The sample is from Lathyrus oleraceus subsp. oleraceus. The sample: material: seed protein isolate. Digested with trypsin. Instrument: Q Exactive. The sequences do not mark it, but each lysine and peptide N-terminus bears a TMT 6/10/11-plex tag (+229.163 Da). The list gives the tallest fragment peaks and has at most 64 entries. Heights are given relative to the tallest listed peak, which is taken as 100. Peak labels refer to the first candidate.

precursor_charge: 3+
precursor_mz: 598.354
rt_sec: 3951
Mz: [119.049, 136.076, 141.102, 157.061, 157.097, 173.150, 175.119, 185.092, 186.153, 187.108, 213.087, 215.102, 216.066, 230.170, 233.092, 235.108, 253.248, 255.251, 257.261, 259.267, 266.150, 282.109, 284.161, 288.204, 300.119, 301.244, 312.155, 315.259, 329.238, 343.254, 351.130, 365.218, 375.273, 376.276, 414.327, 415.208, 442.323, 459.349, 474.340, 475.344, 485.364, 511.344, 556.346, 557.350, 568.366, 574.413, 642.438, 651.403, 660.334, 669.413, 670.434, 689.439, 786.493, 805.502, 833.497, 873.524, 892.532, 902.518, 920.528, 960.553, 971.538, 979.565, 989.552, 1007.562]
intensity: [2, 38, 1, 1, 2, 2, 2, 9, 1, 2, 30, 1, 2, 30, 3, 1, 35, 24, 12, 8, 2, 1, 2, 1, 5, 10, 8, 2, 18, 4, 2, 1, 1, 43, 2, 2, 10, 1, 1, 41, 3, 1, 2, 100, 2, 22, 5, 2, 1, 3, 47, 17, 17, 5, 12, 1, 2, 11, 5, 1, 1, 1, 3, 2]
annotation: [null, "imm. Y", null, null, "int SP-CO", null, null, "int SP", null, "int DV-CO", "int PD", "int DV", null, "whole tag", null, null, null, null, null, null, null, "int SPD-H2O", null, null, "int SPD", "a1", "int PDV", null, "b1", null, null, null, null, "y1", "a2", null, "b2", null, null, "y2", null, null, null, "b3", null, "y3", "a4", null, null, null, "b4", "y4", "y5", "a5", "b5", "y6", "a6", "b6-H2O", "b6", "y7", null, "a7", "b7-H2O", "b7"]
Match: VIDLYSSPDVVK (confident, 99%)
Calculated mass: 1792.0388 Da
Intensity explained: 80%
Bond coverage: 11 of 11